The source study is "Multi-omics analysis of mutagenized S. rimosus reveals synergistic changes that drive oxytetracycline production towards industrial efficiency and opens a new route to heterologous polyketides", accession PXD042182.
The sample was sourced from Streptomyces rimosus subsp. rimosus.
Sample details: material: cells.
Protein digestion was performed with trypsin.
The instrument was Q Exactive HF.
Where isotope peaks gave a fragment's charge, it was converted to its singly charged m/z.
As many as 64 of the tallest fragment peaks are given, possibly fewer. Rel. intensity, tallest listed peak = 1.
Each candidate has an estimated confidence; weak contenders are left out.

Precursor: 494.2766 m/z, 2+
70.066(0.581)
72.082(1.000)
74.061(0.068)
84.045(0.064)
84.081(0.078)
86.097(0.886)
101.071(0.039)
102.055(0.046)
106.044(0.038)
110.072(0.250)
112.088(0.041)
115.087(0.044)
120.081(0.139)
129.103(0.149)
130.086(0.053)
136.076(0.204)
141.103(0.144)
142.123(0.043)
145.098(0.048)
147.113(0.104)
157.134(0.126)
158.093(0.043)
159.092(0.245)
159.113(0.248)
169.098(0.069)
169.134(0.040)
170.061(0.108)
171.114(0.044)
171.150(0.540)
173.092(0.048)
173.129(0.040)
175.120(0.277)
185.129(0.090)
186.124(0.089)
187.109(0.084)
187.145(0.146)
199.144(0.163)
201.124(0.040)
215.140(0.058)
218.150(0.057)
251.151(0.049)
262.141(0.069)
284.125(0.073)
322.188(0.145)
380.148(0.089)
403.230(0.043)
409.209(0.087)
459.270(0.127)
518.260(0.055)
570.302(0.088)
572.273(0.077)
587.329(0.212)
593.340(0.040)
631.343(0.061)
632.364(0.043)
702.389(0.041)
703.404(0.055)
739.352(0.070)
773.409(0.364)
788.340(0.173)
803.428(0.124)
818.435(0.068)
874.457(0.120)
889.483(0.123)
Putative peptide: LATALDIDR
Conf.: secure, 98%
Lower-ranked matches: none
Elemental formula: C42H74N12O15
Mass error: -1.0 ppm
Share of listed intensity explained: 22%
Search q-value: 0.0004
Taxon: Streptomyces rimosus
Assigned peaks: Imm-T at 74.061; Imm-L/I at 86.097; Imm-R-NH3 at 112.088; a2 at 157.134; y1-NH3 at 158.093; y1 at 175.120; b2 at 185.129; y3 at 403.230; y4 at 518.260; y5 at 631.343; y6 at 702.389; y7 at 803.428; y8 at 874.457